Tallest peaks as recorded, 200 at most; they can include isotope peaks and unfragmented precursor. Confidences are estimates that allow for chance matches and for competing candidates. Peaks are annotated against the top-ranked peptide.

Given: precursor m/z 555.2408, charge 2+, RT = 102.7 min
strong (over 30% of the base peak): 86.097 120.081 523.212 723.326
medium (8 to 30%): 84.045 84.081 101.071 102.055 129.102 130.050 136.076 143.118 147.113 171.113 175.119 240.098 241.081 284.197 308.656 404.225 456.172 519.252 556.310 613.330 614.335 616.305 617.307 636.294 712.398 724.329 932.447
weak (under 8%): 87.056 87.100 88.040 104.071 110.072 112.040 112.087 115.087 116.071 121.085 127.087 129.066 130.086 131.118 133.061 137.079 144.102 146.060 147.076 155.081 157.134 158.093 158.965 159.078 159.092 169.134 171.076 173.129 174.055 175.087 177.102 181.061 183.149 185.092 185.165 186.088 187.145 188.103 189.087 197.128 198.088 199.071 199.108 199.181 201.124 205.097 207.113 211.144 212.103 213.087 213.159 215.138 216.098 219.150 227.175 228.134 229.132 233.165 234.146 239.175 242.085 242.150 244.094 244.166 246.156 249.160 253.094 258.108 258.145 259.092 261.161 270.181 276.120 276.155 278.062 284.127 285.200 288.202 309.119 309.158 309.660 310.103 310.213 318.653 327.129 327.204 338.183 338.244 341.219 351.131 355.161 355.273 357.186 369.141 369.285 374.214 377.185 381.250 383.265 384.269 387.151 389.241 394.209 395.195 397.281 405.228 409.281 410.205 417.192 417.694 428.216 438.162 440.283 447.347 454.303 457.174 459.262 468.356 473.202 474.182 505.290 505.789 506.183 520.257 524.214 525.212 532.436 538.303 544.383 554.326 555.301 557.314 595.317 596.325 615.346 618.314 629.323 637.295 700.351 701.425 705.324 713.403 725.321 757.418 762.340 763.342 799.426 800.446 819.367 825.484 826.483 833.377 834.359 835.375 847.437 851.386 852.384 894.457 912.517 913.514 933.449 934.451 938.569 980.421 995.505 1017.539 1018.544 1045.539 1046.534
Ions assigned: y1 +R = 175.119; y2 +A = 246.156; y3 +Q = 374.214; y4 +C(+45.99) = 523.212; y5 +I = 636.294; y5++ = 318.653; y6 +S = 723.326; y7 +Q = 851.386; y8 +E = 980.421; b1 +(+42.01)-S = 130.050; b2 +E = 259.092; b3 +Q = 387.151; b4 +S = 474.182; y1-NH3 = 158.093; y2-NH3 = 229.132; y3-NH3 = 357.186; y4-NH3 = 506.183; y6-H2O = 705.324; y7-H2O = 833.377; y7-NH3 = 834.359; y7-H2O++ = 417.192; b2-H2O = 241.081; b3-H2O = 369.141; b4-H2O = 456.172; a1 = 102.055; imm. E-H2O = 84.045; imm. L/I = 86.097; imm. Q = 101.071; imm. R-NH3 = 112.087; imm. L/I isotope = 87.100; b2-H2O isotope = 242.085; y7-H2O++ isotope = 417.694; b4-H2O isotope = 457.174; y4 isotope = 524.214; y4 2nd isotope = 525.212; y5 isotope = 637.295; y6 isotope = 724.329; y7 isotope = 852.384
Peptide matches:
#1 (+42.01)-SEQSIC(+45.99)QAR: firm, 99%
PTMs: acetylation on the N-terminus and methylthio (MMTS) blocking on C6
Molecular formula: C42H72N14O17S2
Cleavages seen: 8 of 8
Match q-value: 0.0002
Measured neutral mass: 1108.467 Da
Apparently also in the isolation window: GILLVGPPGTGK, charge 2, m/z 554.84; its peaks: y1 = 147.113; b2 = 171.113; b3 = 284.197; b4 = 397.281; y6 = 556.310; y7 = 613.330; y8 = 712.398; y9 = 825.484; y10 = 938.569

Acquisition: Sample origin: Homo sapiens. Conditions of this sample: strain: HEK293T; material: cells (anti-FLAG immunoprecipitate); treatment: empty vector control; time: 48 h after transfection; extract: glycine eluate, trypsin digest. The proteins had been digested by trypsin. Acquisition: HCD on Q Exactive.